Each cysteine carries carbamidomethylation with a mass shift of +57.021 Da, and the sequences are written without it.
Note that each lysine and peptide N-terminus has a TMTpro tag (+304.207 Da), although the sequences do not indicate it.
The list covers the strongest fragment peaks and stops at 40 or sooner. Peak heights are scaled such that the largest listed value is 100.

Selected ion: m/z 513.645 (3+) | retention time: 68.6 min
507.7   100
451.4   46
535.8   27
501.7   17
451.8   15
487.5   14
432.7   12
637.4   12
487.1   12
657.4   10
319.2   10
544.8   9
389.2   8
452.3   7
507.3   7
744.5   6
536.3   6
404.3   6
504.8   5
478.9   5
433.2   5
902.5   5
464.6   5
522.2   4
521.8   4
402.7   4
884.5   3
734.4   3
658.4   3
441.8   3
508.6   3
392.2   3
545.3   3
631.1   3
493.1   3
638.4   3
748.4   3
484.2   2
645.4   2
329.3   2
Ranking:
1. VPGVSGTWK (0.99)
Modifications: only the fixed ones
Measured neutral mass: 1537.913 Da
What each peak is: 507.7 -> parent-H2O+++, 451.4 -> y1, 535.8 -> b8-H2O++, 451.8 -> b7++, 432.7 -> y5-H2O++, 637.4 -> y2, 657.4 -> b4, 319.2 -> y2++, 544.8 -> b8++, 744.5 -> b5, 404.3 -> b1, 902.5 -> b7, 658.4 -> b4 isotope, 441.8 -> y5++, 638.4 -> y2 isotope, 329.3 -> b4++

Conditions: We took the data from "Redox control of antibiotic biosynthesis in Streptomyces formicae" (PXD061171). The sample was sourced from Streptomyces formicae. The sample: material: whole-cell biomass; medium: SFM agar; time: 5 days growth. Proteins were subjected to digestion with trypsin. Instrument: Orbitrap Eclipse (fragmentation by CID). MS2 resolution: low (0.5 m/z tolerance).